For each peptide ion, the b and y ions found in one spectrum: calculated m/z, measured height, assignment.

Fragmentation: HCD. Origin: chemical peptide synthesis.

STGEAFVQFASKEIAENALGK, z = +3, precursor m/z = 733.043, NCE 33
147.113   100 "y1"
189.087   63 "b2"
967.452   55 "b9"
820.384   49 "b8"
1159.632   48 "y11"
593.257   44 "b6"
692.325   35 "b7"
375.151   27 "b4"
1230.669   23 "y12"
1072.600   20 "y10"
446.188   17 "b5"
1377.737   14 "y13"
1038.489   14 "b10"
246.108   7 "b3"
159.113   5 "y3^2"

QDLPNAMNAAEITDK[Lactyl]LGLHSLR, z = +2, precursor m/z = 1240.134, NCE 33
1211.674   100 "y10"
995.600   92 "y8"
1524.838   88 "y13"
682.399   81 "y6"
1324.758   66 "y11"
1453.801   59 "y12"
512.294   55 "y4"
375.235   45 "y3"
1709.918   43 "y15"
175.119   42 "y1"
1595.875   41 "y14"
795.484   37 "y7"
1110.627   34 "y9"
288.203   23 "y2"
625.378   15 "y5"
1062.049   6 "y19^2"
244.093   5 "b2"

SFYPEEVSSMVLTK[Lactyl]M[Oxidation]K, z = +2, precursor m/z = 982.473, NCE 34
235.108   100 "b2"
595.312   87 "y4"
494.264   87 "y3"
294.148   66 "y2"
147.113   57 "y1"
1112.569   39 "y9"

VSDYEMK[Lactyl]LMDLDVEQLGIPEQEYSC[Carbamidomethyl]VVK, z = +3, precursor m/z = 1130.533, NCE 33
925.397   100 "b7"
1038.481   84 "b8"
1284.549   48 "b10"
1169.522   46 "b9"
594.241   45 "b5"
725.281   39 "b6"
147.113   38 "y1"
1512.660   33 "b12"
302.135   29 "b3"
246.181   28 "y2"
1408.678   23 "y12"
187.108   22 "b2"
1397.633   18 "b11"
704.842   15 "y12^2"
345.250   14 "y3"
173.128   12 "y3^2"
465.198   12 "b4"
991.460   11 "b16^2"

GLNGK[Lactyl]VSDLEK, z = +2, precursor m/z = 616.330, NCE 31
147.113   100 "y1"
690.367   36 "y6"
171.113   30 "b2"
591.298   30 "y5"
276.155   26 "y2"
389.239   23 "y3"
728.394   16 "b7"
1061.547   16 "y9"
947.504   14 "y8"
285.156   12 "b3"
504.266   11 "y4"
342.177   9 "b4"
364.701   2 "b7^2"
422.214   2 "b8^2"

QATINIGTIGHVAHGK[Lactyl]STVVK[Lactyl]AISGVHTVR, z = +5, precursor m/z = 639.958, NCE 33
755.416   100 "y7"
939.537   48 "y9"
868.500   43 "y8"
668.384   42 "y6"
1139.653   25 "y10"
512.294   24 "y4"
378.212   16 "y7^2"
852.473   13 "y24^3"
375.235   13 "y3"
570.330   12 "y10^2"
175.119   11 "y1"
669.399   11 "y12^2"
1238.722   11 "y11"
434.754   11 "y8^2"
619.864   11 "y11^2"
470.272   11 "y9^2"
256.651   11 "y4^2"
1029.061   11 "b20^2"
762.089   10 "y21^3"
200.103   8 "b2"
611.362   7 "y5"
763.438   6 "y14^2"
528.278   5 "b5"
833.466   5 "y23^3"
334.696   5 "y6^2"
274.187   5 "y2"
979.526   4 "b19^2"
996.055   4 "y18^2"
799.784   3 "y22^3"
835.952   3 "b16^2"
1337.790   3 "y12"
960.537   3 "y17^2"
1142.630   2 "y21^2"
928.182   2 "y26^3"
301.151   2 "b3"
735.894   2 "b15^2"

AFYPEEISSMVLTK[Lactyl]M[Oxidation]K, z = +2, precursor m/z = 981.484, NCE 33
1112.569   100 "y9"
219.113   71 "b2"
595.312   55 "y4"
708.396   50 "y5"
494.264   47 "y3"
1580.791   40 "y13"
1225.653   38 "y10"
1025.537   33 "y8"
807.464   31 "y6"
938.505   26 "y7"
790.899   25 "y13^2"
1354.696   25 "y11"
294.148   25 "y2"
1483.738   23 "y12"
147.113   20 "y1"
382.176   10 "b3"
479.229   8 "b4"
872.431   7 "y14^2"